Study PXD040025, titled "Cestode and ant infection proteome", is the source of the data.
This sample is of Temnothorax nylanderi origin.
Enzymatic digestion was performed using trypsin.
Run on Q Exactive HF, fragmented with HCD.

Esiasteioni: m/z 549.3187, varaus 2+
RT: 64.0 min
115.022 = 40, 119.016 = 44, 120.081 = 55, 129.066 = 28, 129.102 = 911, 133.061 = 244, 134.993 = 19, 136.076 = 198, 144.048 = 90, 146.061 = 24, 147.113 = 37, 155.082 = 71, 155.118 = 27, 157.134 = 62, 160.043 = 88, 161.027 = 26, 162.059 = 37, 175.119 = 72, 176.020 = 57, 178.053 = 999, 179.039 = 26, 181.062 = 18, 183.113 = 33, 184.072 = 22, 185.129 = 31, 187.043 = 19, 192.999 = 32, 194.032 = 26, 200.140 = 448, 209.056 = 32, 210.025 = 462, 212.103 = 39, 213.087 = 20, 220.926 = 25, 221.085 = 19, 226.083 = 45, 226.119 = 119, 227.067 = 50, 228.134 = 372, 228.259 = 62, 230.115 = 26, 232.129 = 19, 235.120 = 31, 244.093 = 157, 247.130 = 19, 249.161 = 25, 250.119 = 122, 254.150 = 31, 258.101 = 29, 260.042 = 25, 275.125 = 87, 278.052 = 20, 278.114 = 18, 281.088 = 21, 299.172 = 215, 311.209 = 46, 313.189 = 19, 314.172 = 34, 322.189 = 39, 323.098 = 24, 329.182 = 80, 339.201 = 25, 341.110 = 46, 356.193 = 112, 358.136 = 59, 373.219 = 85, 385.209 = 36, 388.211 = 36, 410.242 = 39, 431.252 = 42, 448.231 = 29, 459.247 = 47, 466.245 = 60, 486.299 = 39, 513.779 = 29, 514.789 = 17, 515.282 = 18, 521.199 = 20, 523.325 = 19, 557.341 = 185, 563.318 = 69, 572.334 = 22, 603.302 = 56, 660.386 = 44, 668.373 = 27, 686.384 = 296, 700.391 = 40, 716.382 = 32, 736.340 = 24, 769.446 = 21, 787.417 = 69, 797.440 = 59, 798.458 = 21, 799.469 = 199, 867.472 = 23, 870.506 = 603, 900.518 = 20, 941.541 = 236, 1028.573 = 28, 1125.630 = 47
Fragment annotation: 175.119 y1 +R | 373.219 y3 +PT | 486.299 y4 +L | 557.341 y5 +A | 686.384 y6 +E | 799.469 y7 +I | 870.506 y8 +A | 941.541 y9 +A | 228.134 b2 +[Carbamidomethyl]-VA | 299.172 b3 +A | 356.193 y3-NH3 | 668.373 y6-H2O | 129.102 a1 | 200.140 a2 | 157.134 internal AI-CO | 185.129 internal AI | 314.172 internal AIE | 385.209 internal AAIE
Rank 1: [Carbamidomethyl]-VAAIEALPTR
Est. probability: 0.85
Modifications: carbamidomethylation on the N-terminus | Calculated monoisotopic mass: 1096.6241 Da | Precursor error: -1.1 ppm | Matched intensity: 44% | Bond coverage: 8 of 9 | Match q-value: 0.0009 | Order taken from the database: P8-T9